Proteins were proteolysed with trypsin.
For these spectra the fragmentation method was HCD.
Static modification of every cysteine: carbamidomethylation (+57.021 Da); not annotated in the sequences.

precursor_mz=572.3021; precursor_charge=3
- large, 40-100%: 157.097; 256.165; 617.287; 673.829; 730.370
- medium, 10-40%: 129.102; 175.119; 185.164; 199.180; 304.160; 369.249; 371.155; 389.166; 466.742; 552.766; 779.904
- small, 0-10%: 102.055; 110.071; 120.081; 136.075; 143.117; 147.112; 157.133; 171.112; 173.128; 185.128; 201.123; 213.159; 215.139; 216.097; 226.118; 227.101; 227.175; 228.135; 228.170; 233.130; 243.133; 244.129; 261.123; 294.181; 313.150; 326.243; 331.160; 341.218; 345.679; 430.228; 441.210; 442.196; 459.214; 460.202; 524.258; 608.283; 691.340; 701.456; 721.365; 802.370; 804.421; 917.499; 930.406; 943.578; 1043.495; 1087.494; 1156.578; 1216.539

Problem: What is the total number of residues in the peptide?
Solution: 14 residues in total.

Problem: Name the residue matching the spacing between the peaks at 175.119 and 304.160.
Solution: Observed 129.041, residue mass 129.043, matched to glutamate (E).

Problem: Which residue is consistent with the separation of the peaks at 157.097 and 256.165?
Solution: It works out to 99.068, which fits valine (V) (residue mass 99.068).

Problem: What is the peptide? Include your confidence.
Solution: (+43.01)-LVIIEGDLERTEER (confidence 0.99)

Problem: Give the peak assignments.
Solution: 175.119 y1 | 304.160 y2 | 345.679 y5²⁺ | 466.742 y7²⁺ | 524.258 y8²⁺ | 552.766 y9²⁺ | 617.287 y10²⁺ | 673.829 y11²⁺ | 730.370 y12²⁺ | 779.904 y13²⁺ | 157.097 b1 | 256.165 b2 | 369.249 b3 | 802.370 y6-NH3 | 1087.494 y9-NH3 | 1216.539 y10-NH3 | 608.283 y10-H2O²⁺ | 721.365 y12-H2O²⁺ | 129.102 a1 | 228.170 a2 | 185.164 int VI-CO | 199.180 int II-CO | 213.159 int VI | 215.139 int IE-CO | 227.175 int II | 243.133 int IE | 326.243 int VII | 102.055 imm(E)

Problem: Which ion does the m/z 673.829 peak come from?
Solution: Ion y11²⁺ is the peak at m/z 673.829: the last 11 residues (IEGDLERTEER), charge 2+.

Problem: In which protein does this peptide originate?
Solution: Tropomyosin alpha-3 chain (TPM3, P06753), residues 170 to 183.

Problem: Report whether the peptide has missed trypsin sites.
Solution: The chain stayed uncut after R10, which makes 1.